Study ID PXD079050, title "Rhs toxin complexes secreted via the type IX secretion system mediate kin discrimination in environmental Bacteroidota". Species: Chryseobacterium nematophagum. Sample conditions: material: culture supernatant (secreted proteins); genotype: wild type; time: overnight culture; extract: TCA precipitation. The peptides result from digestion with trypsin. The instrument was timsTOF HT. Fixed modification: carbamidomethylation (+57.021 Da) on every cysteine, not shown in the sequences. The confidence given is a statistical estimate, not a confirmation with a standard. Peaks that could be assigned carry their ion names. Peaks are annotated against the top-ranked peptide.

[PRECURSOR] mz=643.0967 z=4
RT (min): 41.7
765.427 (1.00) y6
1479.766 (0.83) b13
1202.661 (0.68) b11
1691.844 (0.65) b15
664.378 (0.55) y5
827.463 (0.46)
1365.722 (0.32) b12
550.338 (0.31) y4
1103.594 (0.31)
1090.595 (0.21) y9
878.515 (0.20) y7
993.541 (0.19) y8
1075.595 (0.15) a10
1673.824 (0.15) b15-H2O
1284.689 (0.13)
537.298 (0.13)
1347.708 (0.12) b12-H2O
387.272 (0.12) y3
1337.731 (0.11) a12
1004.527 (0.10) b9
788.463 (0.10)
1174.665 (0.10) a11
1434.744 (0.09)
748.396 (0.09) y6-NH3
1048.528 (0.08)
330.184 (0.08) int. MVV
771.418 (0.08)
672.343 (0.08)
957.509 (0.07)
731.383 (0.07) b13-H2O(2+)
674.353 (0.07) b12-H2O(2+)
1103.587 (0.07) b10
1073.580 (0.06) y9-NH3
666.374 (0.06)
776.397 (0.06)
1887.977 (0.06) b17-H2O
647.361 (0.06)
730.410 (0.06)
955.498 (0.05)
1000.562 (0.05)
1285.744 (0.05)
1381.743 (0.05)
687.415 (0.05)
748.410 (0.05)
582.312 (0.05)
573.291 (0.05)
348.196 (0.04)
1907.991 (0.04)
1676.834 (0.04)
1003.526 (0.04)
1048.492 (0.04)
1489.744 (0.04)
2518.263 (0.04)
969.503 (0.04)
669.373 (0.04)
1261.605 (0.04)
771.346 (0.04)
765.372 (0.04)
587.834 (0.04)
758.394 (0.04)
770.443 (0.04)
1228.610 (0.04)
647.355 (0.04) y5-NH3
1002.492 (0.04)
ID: TTTKPSRTMVVYNPDITNYIVR
Est. probability: 99%
Calculated mass: 2568.3370 Da
Error: +8.0 ppm
Explained intensity: 69%
Bond coverage: 11 of 21
Order not shown by the fragments: T1-M9, I20-R22